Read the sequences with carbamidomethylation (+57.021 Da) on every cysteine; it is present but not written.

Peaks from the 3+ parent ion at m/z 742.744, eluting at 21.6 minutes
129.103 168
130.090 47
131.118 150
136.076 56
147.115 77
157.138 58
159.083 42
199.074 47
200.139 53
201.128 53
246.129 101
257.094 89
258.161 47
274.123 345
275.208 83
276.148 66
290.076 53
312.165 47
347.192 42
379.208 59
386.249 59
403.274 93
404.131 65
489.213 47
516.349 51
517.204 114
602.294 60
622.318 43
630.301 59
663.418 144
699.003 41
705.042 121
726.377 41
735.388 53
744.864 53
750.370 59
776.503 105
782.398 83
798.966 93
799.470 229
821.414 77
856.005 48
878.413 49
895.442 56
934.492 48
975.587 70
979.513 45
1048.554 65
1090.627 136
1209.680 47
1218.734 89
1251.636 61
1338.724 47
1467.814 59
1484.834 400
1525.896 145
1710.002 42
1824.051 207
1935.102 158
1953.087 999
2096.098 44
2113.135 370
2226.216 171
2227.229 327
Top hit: LCENIAGHLKDAQIFIQKK [50%]; or LCENIAGHLKDAQLFIQKK [50%]
These differ only by I and L, which have the same mass.
Observed mass: 2225.210 Da
Peaks accounted for for the leading candidate: 147.12 (y1 +K), 275.21 (y2 +K), 516.35 (y4 +IQ), 663.42 (y5 +F), 776.50 (y6 +I), 975.59 (y8 +AQ), 1090.63 (y9 +D), 1218.73 (y10 +K), 1525.90 (y13 +GHL), 798.97 (y14^2+ +A), 1710.00 (y15 +I), 1824.05 (y16 +N), 1953.09 (y17 +E), 2113.14 (y18 +C), 705.04 (y18^3+), 274.12 (b2 +LC), 517.20 (b4 +EN), 630.30 (b5 +I), 1251.64 (b11), 782.40 (b14^2+ +AQI), 129.10 (y1-H2O), 1935.10 (y17-H2O), 2096.10 (y18-NH3), 1048.55 (y18-NH3^2+), 246.13 (a2), 489.21 (a4), 602.29 (a5), 2226.22 (parent), 379.21 (IAGH internal), 2227.23 (parent M+1)

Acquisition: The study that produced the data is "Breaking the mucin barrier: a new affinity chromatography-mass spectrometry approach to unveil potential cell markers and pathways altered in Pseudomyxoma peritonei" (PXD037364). Species in the dataset: Homo sapiens and Trypanosoma cruzi cruzi. Proteins were cut into peptides with trypsin. Run on TripleTOF 6600.